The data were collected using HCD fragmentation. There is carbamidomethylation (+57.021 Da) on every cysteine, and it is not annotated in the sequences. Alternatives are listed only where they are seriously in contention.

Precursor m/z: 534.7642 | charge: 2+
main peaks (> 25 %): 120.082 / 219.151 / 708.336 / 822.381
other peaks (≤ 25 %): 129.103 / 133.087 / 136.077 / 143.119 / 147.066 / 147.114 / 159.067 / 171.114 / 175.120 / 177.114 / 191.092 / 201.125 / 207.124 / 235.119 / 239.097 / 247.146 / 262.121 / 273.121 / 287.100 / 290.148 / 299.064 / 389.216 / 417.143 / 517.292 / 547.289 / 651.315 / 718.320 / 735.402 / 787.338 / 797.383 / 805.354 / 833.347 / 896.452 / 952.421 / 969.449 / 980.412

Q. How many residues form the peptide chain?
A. Number of residues: 9.

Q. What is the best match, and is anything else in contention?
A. VFNGDFVDR (confident, 99%)

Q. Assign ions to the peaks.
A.
imm(F): 120.082
y1+: 175.120
a2+: 219.151
b2+: 247.146
internal-FN: 262.121
y2-NH3+: 273.121
internal-NGD: 287.100
y2+: 290.148
y3+: 389.216
y5+: 651.315
y6+: 708.336
y7-NH3+: 805.354
y7+: 822.381
y8-NH3+: 952.421
y8+: 969.449

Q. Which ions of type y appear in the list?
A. y1, y2, y3, y5, y6, y7 and y8.